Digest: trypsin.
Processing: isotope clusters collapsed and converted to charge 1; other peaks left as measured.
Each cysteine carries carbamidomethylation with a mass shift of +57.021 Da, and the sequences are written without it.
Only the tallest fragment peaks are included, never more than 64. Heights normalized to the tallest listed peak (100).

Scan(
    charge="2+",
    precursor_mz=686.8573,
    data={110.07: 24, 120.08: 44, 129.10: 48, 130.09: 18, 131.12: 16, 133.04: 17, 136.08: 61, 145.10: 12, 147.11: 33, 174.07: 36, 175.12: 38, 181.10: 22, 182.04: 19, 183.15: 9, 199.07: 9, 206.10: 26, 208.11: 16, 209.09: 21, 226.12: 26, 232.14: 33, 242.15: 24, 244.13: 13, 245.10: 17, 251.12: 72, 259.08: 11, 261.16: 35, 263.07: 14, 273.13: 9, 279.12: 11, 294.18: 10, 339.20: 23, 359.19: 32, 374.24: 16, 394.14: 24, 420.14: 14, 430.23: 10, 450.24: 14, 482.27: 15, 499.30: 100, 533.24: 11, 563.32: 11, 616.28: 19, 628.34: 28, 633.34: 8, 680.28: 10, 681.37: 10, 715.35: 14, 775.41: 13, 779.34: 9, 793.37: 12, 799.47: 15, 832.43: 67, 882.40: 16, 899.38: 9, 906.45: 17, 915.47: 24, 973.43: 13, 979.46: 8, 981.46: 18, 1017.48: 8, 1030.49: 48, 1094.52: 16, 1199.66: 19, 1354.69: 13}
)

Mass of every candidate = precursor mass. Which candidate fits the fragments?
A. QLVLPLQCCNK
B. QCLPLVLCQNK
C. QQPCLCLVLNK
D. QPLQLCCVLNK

(D)

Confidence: 0.99
Fragment ions: {"129.10": "y1-H2O", "130.09": "y1-NH3", "133.04": "immonium C(cam)", "147.11": "y1", "208.11": "b2-H2O", "209.09": "b2-NH3", "226.12": "b2", "244.13": "y2-NH3", "261.16": "y2", "339.20": "b3", "374.24": "y3", "420.14": "int. CCV", "450.24": "b4-NH3", "563.32": "b5-NH3", "633.34": "y5", "793.37": "y6", "882.40": "b7-H2O", "906.45": "y7", "981.46": "b8-H2O", "1017.48": "y8-NH3"}